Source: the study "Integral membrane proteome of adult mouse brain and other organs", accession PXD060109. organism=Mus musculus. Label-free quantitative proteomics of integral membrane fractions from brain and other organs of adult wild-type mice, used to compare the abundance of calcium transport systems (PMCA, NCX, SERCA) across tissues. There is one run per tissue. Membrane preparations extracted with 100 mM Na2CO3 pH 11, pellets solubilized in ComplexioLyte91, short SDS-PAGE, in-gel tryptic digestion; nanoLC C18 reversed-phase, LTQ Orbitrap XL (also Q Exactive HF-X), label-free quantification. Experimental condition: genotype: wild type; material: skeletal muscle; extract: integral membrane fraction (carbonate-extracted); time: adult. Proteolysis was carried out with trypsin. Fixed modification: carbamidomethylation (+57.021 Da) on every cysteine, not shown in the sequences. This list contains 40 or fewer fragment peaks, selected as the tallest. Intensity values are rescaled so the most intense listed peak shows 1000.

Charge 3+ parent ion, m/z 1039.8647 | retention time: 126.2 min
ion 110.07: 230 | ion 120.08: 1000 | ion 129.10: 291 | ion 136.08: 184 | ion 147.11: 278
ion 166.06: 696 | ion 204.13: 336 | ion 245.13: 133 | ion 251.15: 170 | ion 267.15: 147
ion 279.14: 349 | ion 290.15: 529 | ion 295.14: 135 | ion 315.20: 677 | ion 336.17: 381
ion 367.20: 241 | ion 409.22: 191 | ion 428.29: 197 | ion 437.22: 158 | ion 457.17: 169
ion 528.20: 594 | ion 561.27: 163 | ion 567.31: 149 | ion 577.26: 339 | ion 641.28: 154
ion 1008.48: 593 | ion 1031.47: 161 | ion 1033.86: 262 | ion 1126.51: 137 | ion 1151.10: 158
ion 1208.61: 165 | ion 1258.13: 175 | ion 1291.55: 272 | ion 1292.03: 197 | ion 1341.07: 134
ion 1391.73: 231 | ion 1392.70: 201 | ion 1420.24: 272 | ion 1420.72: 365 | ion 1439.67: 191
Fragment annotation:
  147.11 y1
  315.20 y3
  428.29 y4
  1151.10 y21++
  1208.61 y22++
  1258.13 y23++
  1391.73 y26++
  1420.24 y27++
  166.06 b1
  279.14 b2
  336.17 b3
  409.22 b8++
  129.10 y1-H2O
  251.15 a2
  1033.86 precursor-H2O+++
  110.07 Imm-H
  120.08 Imm-F
First choice: [Formyl]-HLGPGLVDAAQARPSDNCVFSVELQLPAK
Probability correct: 0.35
Other candidates: another sequence or form (0.65)